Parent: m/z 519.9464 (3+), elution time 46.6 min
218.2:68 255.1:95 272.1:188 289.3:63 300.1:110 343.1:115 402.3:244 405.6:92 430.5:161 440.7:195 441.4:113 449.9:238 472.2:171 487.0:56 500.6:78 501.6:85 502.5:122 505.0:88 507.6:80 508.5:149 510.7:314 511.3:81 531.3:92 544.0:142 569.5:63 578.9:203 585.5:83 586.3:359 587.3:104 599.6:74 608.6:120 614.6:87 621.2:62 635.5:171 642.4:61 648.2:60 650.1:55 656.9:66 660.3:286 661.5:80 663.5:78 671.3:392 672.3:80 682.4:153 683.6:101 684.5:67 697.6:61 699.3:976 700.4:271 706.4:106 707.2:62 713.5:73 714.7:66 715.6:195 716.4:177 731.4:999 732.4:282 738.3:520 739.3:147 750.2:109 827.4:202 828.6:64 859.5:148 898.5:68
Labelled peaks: 218.2 y2, 272.1 y3-NH3, 289.3 y3, 343.1 b3, 402.3 y4, 430.5 y8^2, 440.7 b8-H2O^2, 449.9 b8^2, 472.2 b4, 487.0 y9^2, 531.3 y5, 544.0 y10^2, 578.9 b10^2, 586.3 b5, 587.3 b5+i, 608.6 y11^2, 635.5 b11^2, 642.4 y6-H2O, 660.3 y6, 661.5 y6+i, 671.3 b12^2, 699.3 b6, 700.4 b6+i, 706.4 b13^2, 731.4 y7, 732.4 y7+i, 827.4 b7, 828.6 b7+i, 859.5 y8, 898.5 b8
Candidates:
1. RGEENLKAEEIAAK [99%]
PTMs: none; Elemental formula: C65H112N20O24; Calculated monoisotopic mass: 1556.8158 Da; Error: +1.0 ppm; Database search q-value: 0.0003; Protein's organism: Pisum sativum

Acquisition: The sample was prepared from Lathyrus oleraceus. Recorded for this sample: strain: k-3358 (low responsive); material: root; treatment: non-inoculated control; time: 4 weeks growth; medium: non-sterile soil. The peptides come from proteins digested with trypsin. The spectra come from LTQ Orbitrap, and fragmentation was by CID. Fragment masses are of low resolution, good to about 0.5 m/z.